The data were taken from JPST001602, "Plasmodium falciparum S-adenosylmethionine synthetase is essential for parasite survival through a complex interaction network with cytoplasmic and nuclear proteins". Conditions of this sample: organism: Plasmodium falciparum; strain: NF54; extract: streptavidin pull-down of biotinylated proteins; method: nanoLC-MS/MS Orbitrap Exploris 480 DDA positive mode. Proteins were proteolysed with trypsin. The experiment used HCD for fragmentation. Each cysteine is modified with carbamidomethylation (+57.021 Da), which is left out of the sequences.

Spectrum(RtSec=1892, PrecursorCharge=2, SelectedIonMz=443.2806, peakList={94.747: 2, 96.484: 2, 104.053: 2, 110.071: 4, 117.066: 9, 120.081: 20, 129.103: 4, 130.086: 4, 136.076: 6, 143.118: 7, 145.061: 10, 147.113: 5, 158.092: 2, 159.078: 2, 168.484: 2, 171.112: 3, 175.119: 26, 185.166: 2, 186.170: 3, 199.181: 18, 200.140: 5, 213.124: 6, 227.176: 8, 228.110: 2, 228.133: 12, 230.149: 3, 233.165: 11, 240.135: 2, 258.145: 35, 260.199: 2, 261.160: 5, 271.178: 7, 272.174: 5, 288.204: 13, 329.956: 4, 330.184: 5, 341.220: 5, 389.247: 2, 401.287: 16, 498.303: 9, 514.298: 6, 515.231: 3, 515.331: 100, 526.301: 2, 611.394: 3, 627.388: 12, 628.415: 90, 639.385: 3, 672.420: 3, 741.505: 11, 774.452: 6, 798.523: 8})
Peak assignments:
a2	117.066
int GL-28	143.118
b2	145.061
y1-17	158.092
int GL	171.112
y1	175.119
int LI-28	199.181
int IN-28	200.140
int LI	227.176
int IN	228.133
a3	230.149
b3-18	240.135
b3	258.145
y2-17	271.178
y2	288.204
int LIN	341.220
y3	401.287
y4-17	498.303
y4	515.331
y5-17	611.394
y5	628.415
y6	741.505
y7	798.523
First choice: SGLINIIR, 0.99
Modifications: none
Monoisotopic mass: 884.5444 Da
Precursor mass error: +2.6 ppm
Share of listed intensity explained: 75%
Cleavages seen: 7 of 7
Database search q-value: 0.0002
Observed mass: 884.547 Da